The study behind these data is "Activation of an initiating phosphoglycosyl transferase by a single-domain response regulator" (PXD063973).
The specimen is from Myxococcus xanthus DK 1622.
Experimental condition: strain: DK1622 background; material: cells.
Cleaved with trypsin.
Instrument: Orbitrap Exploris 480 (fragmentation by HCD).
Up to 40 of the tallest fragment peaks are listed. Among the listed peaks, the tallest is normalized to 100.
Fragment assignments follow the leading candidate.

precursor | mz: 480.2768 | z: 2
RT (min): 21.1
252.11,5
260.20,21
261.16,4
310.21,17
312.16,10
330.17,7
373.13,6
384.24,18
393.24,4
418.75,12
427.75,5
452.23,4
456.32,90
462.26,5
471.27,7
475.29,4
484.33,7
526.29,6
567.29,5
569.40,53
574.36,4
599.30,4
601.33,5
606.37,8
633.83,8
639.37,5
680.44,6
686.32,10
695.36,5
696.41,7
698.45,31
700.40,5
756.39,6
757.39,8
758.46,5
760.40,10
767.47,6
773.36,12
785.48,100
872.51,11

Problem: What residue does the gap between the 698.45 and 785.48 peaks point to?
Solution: Here the gap is 87.03, a match for serine (S) with its residue mass of 87.03.

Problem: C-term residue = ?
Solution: Lysine, written K.

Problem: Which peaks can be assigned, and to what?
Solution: 260.20: y2, 310.21: internal LPV, 312.16: internal SEL-H2O, 330.17: internal SEL, 373.13: b4-H2O, 384.24: y7-H2O++, 393.24: y7++, 427.75: y8-H2O++, 456.32: y4, 471.27: p-H2O++, 569.40: y5, 680.44: y6-H2O, 698.45: y6, 767.47: y7-H2O, 785.48: y7, 872.51: y8

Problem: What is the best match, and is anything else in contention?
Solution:
  SSSELPVLK 90%